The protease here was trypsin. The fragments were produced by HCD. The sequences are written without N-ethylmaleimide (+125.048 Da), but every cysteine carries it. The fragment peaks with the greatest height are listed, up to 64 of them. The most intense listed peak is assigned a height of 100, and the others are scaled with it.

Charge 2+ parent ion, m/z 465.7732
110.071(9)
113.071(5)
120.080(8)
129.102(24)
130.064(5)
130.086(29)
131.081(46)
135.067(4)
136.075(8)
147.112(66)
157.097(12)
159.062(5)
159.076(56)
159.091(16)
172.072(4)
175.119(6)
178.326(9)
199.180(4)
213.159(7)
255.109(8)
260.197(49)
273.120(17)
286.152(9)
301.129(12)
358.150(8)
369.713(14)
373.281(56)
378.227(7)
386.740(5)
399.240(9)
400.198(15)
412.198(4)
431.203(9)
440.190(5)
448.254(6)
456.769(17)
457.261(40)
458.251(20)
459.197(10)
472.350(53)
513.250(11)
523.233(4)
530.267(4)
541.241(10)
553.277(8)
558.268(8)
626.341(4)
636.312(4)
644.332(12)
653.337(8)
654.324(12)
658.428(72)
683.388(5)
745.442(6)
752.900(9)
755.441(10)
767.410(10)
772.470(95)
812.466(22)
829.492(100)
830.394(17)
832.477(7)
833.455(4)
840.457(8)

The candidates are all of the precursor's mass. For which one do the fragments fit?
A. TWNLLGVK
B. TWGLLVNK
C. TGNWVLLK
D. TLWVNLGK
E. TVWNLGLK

TGNWVLLK, option C.

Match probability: 99%
Explained peaks:
y1-H2O	129.102
y1-NH3	130.086
a2	131.081
y1	147.112
b2	159.076
immonium W	159.091
GN internal	172.072
VL internal	213.159
b3-H2O	255.109
y2	260.197
b3	273.120
NW internal	301.129
GNW internal	358.150
y3	373.281
y6-NH3(2+)	378.227
y6(2+)	386.740
WVL internal	399.240
NWV internal	400.198
a4	431.203
p-H2O(2+)	456.769
p-NH3(2+)	457.261
b4	459.197
y4	472.350
b5-NH3	541.241
b5	558.268
b6-H2O	653.337
b6-NH3	654.324
y5	658.428
y6-NH3	755.441
b7-NH3	767.410
y6	772.470
y7-NH3	812.466
y7	829.492